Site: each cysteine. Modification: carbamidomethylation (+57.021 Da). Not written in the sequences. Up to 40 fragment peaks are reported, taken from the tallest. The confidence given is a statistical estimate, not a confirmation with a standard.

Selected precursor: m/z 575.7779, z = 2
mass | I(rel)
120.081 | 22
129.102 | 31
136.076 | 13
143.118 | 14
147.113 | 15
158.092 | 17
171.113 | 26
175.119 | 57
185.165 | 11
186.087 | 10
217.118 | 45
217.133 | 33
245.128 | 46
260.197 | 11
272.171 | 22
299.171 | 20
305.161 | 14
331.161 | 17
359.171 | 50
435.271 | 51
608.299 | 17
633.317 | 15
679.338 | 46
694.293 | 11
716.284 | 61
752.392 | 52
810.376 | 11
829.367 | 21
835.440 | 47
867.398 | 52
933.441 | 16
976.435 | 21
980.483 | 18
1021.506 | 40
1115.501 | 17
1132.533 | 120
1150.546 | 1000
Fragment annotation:
* 1150.55 = parent
* 716.28 = b6
* 175.12 = y1
* 435.27 = y3
* 835.44 = y6
* 679.34 = y5
* 1021.51 = y8
* 120.08 = imm. F
* 829.37 = b7
* 976.44 = b8
* 158.09 = y1-NH3
* 933.44 = y7-NH3
* 305.16 = y2-NH3
ID: EADREDLFR
Estimated probability: 0.99
Competing matches: -
Formula: C48H75N15O18
Error: -0.2 ppm
Intensity explained: 68%
Bonds covered: 6 of 8
Precursor neutral mass: 1149.541 Da
Residues whose order the peaks leave open: A2-D3, E5-D6

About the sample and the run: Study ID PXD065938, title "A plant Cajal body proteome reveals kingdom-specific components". Sample from Nicotiana benthamiana. Conditions of this sample: material: leaf nuclear fractions and isolated Cajal bodies; extract: fluorescence-activated sorted nuclei and particles, crosslink reversed; method: label-free, Orbitrap Exploris 480, top20 HCD; pooled peak list. Enzyme used for proteolysis: trypsin. The peak lists were processed by MaxQuant, which moves fragments of known charge to their 1+ m/z.